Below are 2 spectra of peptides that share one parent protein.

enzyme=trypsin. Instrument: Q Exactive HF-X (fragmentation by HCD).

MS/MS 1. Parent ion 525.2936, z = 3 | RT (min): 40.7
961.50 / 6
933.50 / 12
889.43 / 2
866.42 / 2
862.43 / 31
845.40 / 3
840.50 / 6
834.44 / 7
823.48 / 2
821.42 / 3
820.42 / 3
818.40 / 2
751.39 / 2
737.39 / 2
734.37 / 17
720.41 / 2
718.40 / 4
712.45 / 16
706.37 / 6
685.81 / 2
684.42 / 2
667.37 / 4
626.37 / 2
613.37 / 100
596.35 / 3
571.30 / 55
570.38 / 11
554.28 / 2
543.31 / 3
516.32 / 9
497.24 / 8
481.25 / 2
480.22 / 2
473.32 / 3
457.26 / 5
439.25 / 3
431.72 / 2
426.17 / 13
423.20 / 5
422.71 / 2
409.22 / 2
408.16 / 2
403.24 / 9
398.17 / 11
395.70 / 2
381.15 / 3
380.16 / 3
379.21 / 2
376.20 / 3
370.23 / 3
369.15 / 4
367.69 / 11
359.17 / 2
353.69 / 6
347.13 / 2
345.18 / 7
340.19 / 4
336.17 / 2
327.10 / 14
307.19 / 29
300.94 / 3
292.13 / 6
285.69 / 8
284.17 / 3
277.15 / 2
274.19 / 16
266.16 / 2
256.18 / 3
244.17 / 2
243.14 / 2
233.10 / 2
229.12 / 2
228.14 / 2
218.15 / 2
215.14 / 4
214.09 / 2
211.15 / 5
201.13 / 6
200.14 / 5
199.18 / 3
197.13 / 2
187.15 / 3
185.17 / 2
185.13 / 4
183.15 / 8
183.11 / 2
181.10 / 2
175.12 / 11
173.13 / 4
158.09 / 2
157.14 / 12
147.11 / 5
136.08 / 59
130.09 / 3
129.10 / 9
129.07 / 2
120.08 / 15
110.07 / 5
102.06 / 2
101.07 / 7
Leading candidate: RVGGSNYQVPIEVR [very strong, 99%]
Assignments: 101.07 immonium Q, 102.06 immonium E, 120.08 b(2)-NH3^2, 136.08 immonium Y, 158.09 y(1)-NH3, 175.12 y(1), 183.15 PI-CO internal, 197.13 VP internal, 200.14 QV-CO internal, 201.13 EV-CO internal, 211.15 PI internal, 215.14 IE-CO internal, 228.14 QV internal, 229.12 EV internal, 243.14 IE internal, 256.18 b(2), 274.19 y(2), 277.15 b(6)-H2O^2, 292.13 YQ internal, 307.19 y(5)^2, 340.19 PIE internal, 359.17 b(7)-NH3^2, 367.69 b(7)^2, 370.23 b(4), 403.24 y(3), 422.71 b(8)-H2O^2, 423.20 b(8)-NH3^2, 431.72 b(8)^2, 457.26 b(5), 481.25 b(9)^2, 516.32 y(4), 543.31 a(6), 554.28 b(6)-NH3, 571.30 b(6), 596.35 y(5)-NH3, 613.37 y(5), 706.37 a(7), 712.45 y(6), 734.37 b(7), 823.48 y(7)-NH3, 834.44 a(8), 840.50 y(7), 845.40 b(8)-NH3, 862.43 b(8), 933.50 a(9), 961.50 b(9)

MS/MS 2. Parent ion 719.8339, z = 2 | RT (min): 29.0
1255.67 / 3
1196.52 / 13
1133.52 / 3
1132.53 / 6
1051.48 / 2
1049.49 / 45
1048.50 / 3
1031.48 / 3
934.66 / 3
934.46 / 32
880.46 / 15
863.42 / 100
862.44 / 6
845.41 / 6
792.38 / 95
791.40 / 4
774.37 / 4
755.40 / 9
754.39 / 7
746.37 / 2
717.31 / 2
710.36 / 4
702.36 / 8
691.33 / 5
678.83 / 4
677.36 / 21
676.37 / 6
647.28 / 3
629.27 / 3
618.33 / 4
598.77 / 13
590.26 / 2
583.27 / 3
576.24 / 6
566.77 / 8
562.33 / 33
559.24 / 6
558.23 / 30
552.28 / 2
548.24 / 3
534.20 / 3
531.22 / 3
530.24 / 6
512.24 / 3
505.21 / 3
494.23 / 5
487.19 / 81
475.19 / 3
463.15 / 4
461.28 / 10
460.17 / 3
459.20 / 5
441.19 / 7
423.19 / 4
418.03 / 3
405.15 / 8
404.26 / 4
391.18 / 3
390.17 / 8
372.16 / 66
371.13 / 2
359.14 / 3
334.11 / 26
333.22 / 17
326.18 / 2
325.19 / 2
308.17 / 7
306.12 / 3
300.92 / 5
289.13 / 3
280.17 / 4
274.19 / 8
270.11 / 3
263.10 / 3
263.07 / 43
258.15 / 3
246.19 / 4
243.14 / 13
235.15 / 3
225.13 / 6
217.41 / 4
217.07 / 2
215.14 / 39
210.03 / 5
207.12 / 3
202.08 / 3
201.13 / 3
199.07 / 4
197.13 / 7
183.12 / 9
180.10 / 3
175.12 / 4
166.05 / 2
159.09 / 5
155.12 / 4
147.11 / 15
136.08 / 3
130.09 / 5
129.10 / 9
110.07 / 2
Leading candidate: EIM[Oxidation]DAAN[Deamidated]DTGASVK [very strong, 99%]
Assignments: 129.10 y(1)-H2O, 130.09 y(1)-NH3, 147.11 y(1), 215.14 a(2), 225.13 b(2)-H2O, 243.14 b(2), 246.19 y(2), 258.15 ASV internal, 263.07 M[Oxidation]D internal, 326.18 b(3)-CH4SO, 333.22 y(3), 334.11 M[Oxidation]DA internal, 372.16 b(3)-H2O, 390.17 b(3), 404.26 y(4), 405.15 M[Oxidation]DAA internal, 461.28 y(5), 487.19 b(4)-H2O, 505.21 b(4), 548.24 a(5), 558.23 b(5)-H2O, 562.33 y(6), 566.77 y(12)-CH4SO^2, 576.24 b(5), 590.26 y(12)-NH3^2, 598.77 y(12)^2, 629.27 b(6)-H2O, 647.28 b(6), 677.36 y(7), 774.37 y(8)-H2O, 792.38 y(8), 845.41 y(9)-H2O, 863.42 y(9), 934.46 y(10), 1031.48 y(11)-H2O, 1049.49 y(11), 1132.53 y(12)-CH4SO, 1196.52 y(12)

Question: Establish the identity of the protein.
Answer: Small ribosomal subunit protein uS7 (rpsG, A0AB35G099, Leuconostoc gelidum).

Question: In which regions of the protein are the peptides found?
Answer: RVGGSNYQVPIEVR (79-92), EIMDAANDTGASVK (123-136).

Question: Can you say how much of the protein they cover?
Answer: Coverage = 28/156 residues = 18%.